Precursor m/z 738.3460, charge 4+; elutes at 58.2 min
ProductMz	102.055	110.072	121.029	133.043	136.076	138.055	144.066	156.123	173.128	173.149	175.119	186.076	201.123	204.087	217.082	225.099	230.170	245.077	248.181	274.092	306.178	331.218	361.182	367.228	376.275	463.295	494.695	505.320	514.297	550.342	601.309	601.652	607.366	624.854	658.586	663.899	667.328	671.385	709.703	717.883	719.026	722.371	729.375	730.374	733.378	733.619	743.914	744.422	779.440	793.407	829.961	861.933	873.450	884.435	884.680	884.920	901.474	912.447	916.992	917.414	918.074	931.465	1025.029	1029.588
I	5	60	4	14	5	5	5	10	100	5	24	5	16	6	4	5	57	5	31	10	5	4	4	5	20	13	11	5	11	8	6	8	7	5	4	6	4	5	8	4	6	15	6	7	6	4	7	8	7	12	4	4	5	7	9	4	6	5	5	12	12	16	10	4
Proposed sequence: SLDEC[Carbamidomethyl]C[Carbamidomethyl]HSESSTAC[Carbamidomethyl]LNAK[TMT6plex]GPQLTR
Probability: 99%
Close rivals: none found
Chemical formula: C115[13C]4H197N36[15N]O44S3
Mass error: -1.1 ppm
Backbone bonds with an ion: 12 of 23
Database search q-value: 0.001
Peak annotations: E immonium = 102.055; H immonium = 110.072; C(cam) immonium = 133.043; a2 = 173.128; y1 = 175.119; b2 = 201.123; int. SE = 217.082; int. HS = 225.099; tag ion = 230.170; int. DE = 245.077; y8^3+ = 367.228; y8^2+ = 550.342; y9^2+ = 607.366; y10^2+ = 663.899; y6 = 671.385; y18^3+ = 729.375; y11^2+ = 743.914; y11^2+ isotope = 744.422; y12^2+ = 779.440; y13^2+ = 829.961; y15^2+ = 916.992; y22^3+ = 917.414; y17^2+ = 1025.029

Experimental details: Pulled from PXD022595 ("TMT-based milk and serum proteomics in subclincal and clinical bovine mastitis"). This sample is of Bos taurus origin. Experimental condition: material: serum. The peptides come from proteins digested with trypsin. Instrument of acquisition: Q Exactive.